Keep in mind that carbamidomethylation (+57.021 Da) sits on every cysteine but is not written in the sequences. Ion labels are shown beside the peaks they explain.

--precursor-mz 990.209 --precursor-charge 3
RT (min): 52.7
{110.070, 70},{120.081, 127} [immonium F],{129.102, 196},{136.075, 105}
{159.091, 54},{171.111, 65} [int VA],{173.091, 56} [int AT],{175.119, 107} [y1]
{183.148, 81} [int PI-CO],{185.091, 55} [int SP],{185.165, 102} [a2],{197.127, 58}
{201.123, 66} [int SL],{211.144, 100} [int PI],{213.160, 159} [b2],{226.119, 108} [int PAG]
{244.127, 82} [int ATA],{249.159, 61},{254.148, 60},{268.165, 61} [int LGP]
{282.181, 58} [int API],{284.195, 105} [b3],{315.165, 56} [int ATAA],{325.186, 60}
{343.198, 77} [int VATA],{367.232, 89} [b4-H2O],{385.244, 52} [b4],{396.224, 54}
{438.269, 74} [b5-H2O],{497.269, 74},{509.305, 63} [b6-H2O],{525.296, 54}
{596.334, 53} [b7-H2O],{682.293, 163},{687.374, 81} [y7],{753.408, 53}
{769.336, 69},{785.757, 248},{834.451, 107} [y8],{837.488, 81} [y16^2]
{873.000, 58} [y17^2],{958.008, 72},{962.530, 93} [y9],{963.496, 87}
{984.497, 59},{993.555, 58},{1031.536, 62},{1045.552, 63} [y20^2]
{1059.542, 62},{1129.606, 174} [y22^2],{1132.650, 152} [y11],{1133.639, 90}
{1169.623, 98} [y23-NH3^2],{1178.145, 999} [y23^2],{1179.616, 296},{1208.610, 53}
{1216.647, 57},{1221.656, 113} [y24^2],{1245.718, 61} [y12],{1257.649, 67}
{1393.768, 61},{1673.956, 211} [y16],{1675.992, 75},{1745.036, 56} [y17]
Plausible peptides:
* LVATAASPPAGCQAPIAFLGLKFSSLGPAR [0.99]
Mods: only the fixed ones
Theoretical neutral mass: 2967.6004 Da
Explained intensity: 63%
Cleavages seen: 15 of 29
Measured neutral mass: 2967.605 Da
Stretches of unproven order: L1-V2, P9-A10, G11-Q13, P15-F18, G20-L21, S24-A29

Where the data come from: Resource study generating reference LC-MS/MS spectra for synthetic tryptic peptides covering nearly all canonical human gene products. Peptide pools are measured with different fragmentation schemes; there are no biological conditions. Experimental condition: run type: standard. Fragmentation method: HCD. The sample consists of synthetic peptides.